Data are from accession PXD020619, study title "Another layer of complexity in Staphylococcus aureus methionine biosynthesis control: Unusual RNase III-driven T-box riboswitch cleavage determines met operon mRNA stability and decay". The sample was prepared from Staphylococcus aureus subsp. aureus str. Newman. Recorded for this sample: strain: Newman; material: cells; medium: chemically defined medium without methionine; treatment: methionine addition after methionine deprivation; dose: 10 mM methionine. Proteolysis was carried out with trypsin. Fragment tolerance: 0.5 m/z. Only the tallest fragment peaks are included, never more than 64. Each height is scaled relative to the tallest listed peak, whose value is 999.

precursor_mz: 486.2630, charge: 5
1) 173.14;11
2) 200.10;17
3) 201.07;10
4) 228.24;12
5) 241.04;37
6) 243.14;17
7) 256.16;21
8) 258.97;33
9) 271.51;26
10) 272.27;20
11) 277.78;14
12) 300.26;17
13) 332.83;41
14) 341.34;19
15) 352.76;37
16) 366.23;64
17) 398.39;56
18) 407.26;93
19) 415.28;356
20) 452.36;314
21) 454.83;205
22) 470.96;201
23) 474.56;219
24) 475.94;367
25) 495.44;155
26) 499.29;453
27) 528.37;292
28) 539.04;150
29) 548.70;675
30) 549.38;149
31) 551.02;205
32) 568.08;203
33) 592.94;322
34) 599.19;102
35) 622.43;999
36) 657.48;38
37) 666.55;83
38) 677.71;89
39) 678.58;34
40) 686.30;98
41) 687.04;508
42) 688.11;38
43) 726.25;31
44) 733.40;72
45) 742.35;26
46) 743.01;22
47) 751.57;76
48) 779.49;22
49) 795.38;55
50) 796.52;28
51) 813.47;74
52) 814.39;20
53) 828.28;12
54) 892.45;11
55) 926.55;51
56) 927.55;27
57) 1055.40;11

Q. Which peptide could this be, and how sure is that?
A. NIHPTYSLEEFVNSLEK[Label:13C(6)15N(2)]PR[Label:13C(6)15N(4)]K[Label:13C(6)15N(2)]
Est. probability: 0.99

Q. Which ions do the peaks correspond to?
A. 499.29 [y8 2+]; 548.70 [y9 2+]; 622.43 [y10 2+]; 415.28 [y10 3+]; 687.04 [y11 2+]; 751.57 [y12 2+]; 539.04 [y13 3+]; 568.08 [y14 3+]; 726.25 [b6]; 813.47 [b7]; 407.26 [b7 2+]; 926.55 [b8]; 528.37 [b9 2+]; 592.94 [b10 2+]; 666.55 [b11 2+]; 779.49 [y6-NH3]; 495.44 [y12-H2O 3+]; 795.38 [b7-H2O]; 454.83 [b8-H2O 2+]; 657.48 [b11-H2O 2+]; 814.39 [b7 M+1]; 927.55 [b8 M+1]

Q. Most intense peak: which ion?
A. Ion: y10 2+. m/z: 622.43. Corresponds to the last 10 residues (FVNSLEKPRK), charge 2+.

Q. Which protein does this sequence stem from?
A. 6-phosphogluconate dehydrogenase, decarboxylating (gnd, Q931R3), residues 49 to 68.

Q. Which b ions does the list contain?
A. b6, b7, b8, b9, b10 and b11.